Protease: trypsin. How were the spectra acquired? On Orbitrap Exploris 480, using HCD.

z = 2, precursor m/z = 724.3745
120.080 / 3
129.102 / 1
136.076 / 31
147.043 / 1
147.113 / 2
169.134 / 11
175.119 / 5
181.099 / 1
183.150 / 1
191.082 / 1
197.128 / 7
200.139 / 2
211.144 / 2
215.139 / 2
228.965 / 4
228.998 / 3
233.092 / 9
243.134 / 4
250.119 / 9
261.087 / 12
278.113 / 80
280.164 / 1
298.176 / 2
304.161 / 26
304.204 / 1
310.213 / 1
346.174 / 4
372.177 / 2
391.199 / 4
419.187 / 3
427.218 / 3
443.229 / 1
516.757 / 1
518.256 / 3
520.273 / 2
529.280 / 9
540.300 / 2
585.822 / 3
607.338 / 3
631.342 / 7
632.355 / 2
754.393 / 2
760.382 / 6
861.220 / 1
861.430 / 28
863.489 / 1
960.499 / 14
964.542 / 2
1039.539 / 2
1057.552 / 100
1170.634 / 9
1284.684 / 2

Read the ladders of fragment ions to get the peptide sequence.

A precursor at m/z 724.3745 with charge 2+ means a neutral mass of 1446.734 Da.

y series (read from the C-terminus; start 19.018, water plus a proton):
y1 175.119: +156.101 = R
y2 304.161: +129.042 = E
y3 419.187: +115.026 = D
y4 518.256: +99.069 = V
y5 631.342: +113.086 = L/I
y6 760.382: +129.040 = E
y7 861.430: +101.048 = T
y8 960.499: +99.069 = V
y9 1057.552: +97.053 = P
y10 1170.634: +113.082 = L/I
y11 1284.684: +114.050 = N
From the last y ion up to MH+: 163.06 = Y

Here is the b series, read from the N-terminus and starting from a proton (1.007):
b2 278.113: +277.106 = a gap (could be N + Y, in either order)
b3 391.199: +113.086 = L/I

It matches YNLPVTELVDER, which is 1446.735 Da by calculation. The masses do not tell L from I, so that choice is not read from the ladders.

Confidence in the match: near certain
Assignments: 1057.552 y9; 278.113 b2; 136.076 imm Y; 861.430 y7; 304.161 y2; 960.499 y8; 261.087 b2-NH3; 169.134 int(PV-CO); 529.280 y9^2+; 250.119 a2; 1170.634 y10; 631.342 y5; 197.128 int(PV); 760.382 y6; 175.119 y1; 391.199 b3; 243.134 int(EL); 518.256 y4; 419.187 y3; 585.822 y10^2+; 427.218 int(PVTE); 540.300 int(PVTEL); 1039.539 y9-H2O; 1284.684 y11; 298.176 int(PVT); 520.273 y9-H2O^2+; 215.139 int(EL-CO); 211.144 int(LP); 280.164 int(PVT-H2O); 183.150 int(LP-CO); 310.213 int(LPV)